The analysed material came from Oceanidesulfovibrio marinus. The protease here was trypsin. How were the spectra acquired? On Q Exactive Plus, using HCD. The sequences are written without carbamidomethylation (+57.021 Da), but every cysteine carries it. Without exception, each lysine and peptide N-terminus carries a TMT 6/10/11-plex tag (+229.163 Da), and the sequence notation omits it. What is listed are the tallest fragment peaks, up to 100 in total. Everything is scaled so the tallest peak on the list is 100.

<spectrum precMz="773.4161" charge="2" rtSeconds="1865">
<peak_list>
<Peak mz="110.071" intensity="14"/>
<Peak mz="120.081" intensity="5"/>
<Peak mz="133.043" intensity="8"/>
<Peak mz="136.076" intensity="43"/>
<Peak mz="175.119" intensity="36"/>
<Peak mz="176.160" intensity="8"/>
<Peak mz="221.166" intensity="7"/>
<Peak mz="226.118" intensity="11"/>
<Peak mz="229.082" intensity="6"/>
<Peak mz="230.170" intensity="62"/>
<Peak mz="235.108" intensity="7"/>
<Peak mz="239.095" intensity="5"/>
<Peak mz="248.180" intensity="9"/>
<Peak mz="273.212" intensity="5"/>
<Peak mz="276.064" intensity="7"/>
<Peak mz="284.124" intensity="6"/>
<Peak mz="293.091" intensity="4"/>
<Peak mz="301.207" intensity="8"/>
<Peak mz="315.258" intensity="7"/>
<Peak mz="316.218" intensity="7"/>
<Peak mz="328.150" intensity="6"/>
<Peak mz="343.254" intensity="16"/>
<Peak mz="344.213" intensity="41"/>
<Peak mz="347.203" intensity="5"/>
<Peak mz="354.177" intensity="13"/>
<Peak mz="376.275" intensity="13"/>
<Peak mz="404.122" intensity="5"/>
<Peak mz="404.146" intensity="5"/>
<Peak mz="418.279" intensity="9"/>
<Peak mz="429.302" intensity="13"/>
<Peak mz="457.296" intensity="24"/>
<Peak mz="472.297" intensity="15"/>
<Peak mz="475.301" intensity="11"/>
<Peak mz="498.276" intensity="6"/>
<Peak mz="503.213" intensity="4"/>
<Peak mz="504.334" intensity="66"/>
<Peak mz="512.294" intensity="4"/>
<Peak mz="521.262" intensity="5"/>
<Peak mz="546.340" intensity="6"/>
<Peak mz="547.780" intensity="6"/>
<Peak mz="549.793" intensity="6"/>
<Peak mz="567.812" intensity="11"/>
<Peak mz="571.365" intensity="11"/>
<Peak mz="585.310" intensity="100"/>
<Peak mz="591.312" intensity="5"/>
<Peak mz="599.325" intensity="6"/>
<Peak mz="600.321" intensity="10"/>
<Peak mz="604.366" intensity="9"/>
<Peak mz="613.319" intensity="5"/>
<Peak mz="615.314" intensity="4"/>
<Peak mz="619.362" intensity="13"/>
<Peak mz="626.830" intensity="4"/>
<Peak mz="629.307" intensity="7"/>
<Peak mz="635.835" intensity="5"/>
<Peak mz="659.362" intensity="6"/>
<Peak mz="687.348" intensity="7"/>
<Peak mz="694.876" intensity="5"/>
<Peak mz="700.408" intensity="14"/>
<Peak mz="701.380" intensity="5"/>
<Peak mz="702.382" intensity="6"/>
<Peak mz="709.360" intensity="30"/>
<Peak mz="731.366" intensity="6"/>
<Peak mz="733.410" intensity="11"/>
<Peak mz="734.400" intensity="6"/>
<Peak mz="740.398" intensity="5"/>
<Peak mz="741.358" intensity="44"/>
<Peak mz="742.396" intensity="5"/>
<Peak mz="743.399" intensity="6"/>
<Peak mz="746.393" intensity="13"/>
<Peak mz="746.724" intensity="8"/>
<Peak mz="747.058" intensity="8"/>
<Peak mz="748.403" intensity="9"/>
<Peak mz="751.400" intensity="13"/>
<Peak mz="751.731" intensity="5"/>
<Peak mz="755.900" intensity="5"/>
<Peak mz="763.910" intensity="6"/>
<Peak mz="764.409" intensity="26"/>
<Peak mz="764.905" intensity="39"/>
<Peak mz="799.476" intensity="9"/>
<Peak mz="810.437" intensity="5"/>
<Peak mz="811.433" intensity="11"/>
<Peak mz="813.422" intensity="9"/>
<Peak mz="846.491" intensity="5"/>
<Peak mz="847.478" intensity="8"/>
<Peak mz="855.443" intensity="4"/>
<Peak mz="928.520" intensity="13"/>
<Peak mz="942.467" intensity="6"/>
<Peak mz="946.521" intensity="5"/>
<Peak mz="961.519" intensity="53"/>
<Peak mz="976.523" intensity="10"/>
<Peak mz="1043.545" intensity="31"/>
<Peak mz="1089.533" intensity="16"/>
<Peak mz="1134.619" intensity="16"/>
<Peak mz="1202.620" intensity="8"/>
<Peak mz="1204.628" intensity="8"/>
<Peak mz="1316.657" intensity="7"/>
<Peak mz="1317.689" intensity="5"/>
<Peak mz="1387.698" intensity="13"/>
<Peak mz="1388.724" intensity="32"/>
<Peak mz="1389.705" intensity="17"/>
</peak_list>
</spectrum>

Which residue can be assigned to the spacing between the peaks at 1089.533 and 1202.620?
Peak-to-peak difference 113.087; matches leucine or isoleucine (L/I), residue mass 113.084.

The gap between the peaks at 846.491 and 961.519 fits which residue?
Gap of 115.028 observed, consistent with residue mass 115.027 for aspartate (D).

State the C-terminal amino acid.
Arginine (R)

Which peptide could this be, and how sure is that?
NIFELDHTATR
Confidence in the match: 99%
Close rivals: none

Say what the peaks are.
mz,ion
110.071,immonium H
120.081,immonium F
175.119,y1
230.170,tag ion
316.218,a1
344.213,b1
347.203,y3
429.302,a2
457.296,b2
549.793,b7^2+
585.310,y5
591.312,b8-H2O^2+
600.321,b8^2+
604.366,b3
626.830,b9-H2O^2+
635.835,b9^2+
733.410,b4
764.409,p-H2O^2+
764.905,p-NH3^2+
813.422,y7
846.491,b5
942.467,y8
961.519,b6
1089.533,y9
1202.620,y10

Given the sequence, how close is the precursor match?
The calculated m/z is 773.4148, so the error is +1.7 ppm.

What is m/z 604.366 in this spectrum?
You are looking at b3 at m/z 604.366, which corresponds to the first 3 residues (NIF), charge 1+.

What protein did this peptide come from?
VOC domain-containing protein (E8L03_17185, A0ABX6NIS8), residues 195 to 205; number of other genes with the same peptide: 1.

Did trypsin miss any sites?
Missed cleavages: none.